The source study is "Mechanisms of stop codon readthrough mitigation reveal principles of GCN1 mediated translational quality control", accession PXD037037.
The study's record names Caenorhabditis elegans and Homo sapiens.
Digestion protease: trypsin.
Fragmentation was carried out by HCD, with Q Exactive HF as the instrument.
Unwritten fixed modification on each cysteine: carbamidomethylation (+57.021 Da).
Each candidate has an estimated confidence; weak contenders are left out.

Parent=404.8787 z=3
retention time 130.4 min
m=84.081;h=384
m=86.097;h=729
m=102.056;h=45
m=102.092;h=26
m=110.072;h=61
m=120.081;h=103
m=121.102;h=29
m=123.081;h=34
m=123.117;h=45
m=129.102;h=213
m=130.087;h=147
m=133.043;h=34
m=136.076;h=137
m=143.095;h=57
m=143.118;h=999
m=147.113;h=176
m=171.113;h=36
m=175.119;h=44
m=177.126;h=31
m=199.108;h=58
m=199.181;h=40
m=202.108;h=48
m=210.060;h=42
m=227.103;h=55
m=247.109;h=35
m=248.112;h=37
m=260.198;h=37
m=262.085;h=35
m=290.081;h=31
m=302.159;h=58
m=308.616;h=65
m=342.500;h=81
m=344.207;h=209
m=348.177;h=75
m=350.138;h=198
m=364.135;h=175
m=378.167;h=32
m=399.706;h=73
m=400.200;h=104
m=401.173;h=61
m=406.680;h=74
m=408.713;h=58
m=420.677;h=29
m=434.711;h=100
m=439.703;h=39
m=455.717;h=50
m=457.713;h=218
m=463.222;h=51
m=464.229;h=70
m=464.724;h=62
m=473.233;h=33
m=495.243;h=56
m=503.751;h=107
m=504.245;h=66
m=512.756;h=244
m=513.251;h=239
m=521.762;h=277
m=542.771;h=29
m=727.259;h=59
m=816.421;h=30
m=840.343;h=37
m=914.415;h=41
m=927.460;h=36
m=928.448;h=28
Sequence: GIPEYELLIK with a calcium ion in place of two protons (+37.947 Da); the site is not settled - 0.90
Measured neutral mass: 1211.614 Da
Fragment annotation: {"147.11": "y1", "260.20": "y2", "816.42": "y6", "408.71": "y6++", "473.23": "y7++", "521.76": "y8++", "348.18": "y8+++", "171.11": "b2", "727.26": "b6", "840.34": "b7", "129.10": "y1-H2O", "130.09": "y1-NH3", "399.71": "y6-H2O++", "400.20": "y6-NH3++", "927.46": "y7-H2O", "464.23": "y7-H2O++", "464.72": "y7-NH3++", "512.76": "y8-H2O++", "513.25": "y8-NH3++", "143.12": "a2", "199.11": "internal PE-CO", "227.10": "internal PE", "84.08": "imm(K-NH3)", "86.10": "imm(L/I)", "102.06": "imm(E)", "136.08": "imm(Y)"}